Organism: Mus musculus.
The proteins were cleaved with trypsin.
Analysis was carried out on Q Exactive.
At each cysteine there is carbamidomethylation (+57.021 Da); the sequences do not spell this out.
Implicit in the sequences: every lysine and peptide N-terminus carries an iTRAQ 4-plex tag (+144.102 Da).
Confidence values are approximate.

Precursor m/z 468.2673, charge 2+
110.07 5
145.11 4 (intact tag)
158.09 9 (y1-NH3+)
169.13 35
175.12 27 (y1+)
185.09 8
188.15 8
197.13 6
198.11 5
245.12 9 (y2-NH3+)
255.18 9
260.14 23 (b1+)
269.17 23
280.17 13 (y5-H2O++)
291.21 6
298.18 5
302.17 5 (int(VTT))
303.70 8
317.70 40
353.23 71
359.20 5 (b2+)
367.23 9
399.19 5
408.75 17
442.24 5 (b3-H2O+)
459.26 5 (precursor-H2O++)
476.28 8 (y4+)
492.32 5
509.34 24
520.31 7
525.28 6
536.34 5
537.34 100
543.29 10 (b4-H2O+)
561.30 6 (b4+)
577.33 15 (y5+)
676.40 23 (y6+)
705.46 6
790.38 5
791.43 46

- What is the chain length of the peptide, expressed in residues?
  7 residues.

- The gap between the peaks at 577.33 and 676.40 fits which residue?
  The spacing of 99.07 matches valine (V), whose residue mass is 99.07.

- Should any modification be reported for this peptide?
  Nope.

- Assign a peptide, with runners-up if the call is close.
  DVTTLSR
Confidence in the match: 0.99

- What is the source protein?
  Nicastrin (Ncstn, P57716), residues 316 to 322.

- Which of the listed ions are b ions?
  b1, b2 and b4.

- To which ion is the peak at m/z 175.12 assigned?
  The m/z 175.12 peak is y1+, meaning the last residue (R), charge 1+.